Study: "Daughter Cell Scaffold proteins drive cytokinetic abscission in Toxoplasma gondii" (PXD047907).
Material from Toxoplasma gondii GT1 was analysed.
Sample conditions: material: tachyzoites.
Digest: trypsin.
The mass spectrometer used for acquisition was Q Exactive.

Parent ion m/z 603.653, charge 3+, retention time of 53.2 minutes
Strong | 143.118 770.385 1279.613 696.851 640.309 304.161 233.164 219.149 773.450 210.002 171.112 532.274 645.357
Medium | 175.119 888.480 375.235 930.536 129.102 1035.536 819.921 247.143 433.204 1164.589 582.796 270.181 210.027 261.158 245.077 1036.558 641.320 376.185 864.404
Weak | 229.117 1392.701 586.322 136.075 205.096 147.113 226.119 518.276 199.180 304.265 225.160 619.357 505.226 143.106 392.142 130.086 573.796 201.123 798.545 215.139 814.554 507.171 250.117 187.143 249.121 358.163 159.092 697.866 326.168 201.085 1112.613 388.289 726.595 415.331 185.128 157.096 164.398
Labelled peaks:
mz,ion
175.119,y1 +R
304.161,y2 +E
433.204,y3 +E
532.274,y4 +V
773.450,y6 +KL
888.480,y7 +D
1035.536,y8 +F
518.276,y8(2+)
1279.613,y10 +DE
640.309,y10(2+)
1392.701,y11 +I
696.851,y11(2+)
770.385,y12(2+) +F
819.921,y13(2+) +V
171.112,b2 +GI
270.181,b3 +V
645.357,b6 +FID
1164.589,b10
582.796,b10(2+)
573.796,b10-H2O(2+)
143.118,a2
201.123,internal ID-CO
219.149,internal VF-CO
229.117,internal ID
233.164,internal FI-CO
245.077,internal DE
247.143,internal VF
261.158,internal FI
358.163,internal IDE
376.185,internal FID
392.142,internal DEF
505.226,internal FIDE
507.171,internal DEFD
Possible identities:
  GIVFIDEFDKLVEER | 99%
Mods: none
Calculated monoisotopic mass: 1807.9356 Da
Explained intensity: 71%
Bonds covered: 13 of 14
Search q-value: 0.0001
Protein match: Putative ATP-dependent hsl protease ATP-binding subunit hslU (TGGT1_210730, S7UKN3)
Neutral mass: 1807.937 Da